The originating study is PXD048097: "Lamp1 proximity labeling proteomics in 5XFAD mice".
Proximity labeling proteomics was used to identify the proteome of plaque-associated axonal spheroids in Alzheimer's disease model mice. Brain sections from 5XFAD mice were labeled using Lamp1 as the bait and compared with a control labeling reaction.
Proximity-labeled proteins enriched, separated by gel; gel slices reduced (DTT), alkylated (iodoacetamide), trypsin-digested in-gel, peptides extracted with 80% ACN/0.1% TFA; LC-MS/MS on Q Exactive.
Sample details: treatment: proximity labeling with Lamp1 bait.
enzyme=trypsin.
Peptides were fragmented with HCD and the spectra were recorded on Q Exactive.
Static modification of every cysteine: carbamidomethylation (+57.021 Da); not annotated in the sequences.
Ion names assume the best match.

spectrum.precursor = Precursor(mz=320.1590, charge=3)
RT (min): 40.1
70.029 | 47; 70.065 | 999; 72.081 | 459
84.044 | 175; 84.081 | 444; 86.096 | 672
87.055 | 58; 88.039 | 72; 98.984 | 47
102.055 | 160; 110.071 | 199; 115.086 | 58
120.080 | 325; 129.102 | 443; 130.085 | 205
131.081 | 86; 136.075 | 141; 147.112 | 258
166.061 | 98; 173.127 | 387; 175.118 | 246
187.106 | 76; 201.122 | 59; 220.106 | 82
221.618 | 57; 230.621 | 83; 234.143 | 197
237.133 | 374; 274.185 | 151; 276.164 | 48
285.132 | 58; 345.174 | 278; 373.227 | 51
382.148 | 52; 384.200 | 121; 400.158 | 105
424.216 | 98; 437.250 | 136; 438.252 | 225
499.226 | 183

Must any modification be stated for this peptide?
None.

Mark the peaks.
y1 +K 147.112 | y2 +S 234.143 | y4²⁺ +PE 230.621 | b2 +VH 237.133 | b3 +F 384.200 | b4 +D 499.226 | y1-H2O 129.102 | y1-NH3 130.085 | y3-H2O 345.174 | y4-H2O²⁺ 221.618 | internal HF 285.132 | internal HFD 400.158 | P immonium 70.065 | V immonium 72.081 | E-H2O immonium 84.044 | K-NH3 immonium 84.081 | D immonium 88.039 | E immonium 102.055 | H immonium 110.071 | F immonium 120.080

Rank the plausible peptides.
VHFDPESK
Estimated confidence: 99%